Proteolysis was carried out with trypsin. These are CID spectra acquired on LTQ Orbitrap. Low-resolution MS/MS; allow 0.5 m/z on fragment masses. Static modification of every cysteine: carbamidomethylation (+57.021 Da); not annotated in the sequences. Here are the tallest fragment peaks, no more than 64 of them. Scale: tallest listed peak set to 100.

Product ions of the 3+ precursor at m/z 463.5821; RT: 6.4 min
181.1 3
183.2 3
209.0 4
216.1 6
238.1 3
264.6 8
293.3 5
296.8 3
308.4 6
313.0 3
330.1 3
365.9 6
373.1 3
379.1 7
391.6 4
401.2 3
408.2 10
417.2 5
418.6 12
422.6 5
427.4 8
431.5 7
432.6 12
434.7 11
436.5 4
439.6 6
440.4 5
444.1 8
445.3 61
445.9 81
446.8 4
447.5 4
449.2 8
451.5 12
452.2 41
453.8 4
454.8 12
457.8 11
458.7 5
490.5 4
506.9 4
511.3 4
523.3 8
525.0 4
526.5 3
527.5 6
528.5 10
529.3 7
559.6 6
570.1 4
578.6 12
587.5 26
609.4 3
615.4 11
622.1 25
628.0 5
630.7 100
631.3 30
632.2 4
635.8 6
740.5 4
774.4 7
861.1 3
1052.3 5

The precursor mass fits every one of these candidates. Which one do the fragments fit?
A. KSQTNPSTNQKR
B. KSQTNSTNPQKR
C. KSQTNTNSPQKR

Select C (KSQTNTNSPQKR).

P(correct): 99%
Ion assignments: 264.6: y4²⁺, 445.3: b4, 457.8: parent-H2O³⁺, 511.3: y4-NH3, 523.3: y9²⁺, 528.5: y4, 578.6: y10-H2O²⁺, 587.5: y10²⁺, 615.4: y5, 622.1: y11-H2O²⁺, 630.7: y11²⁺, 774.4: b7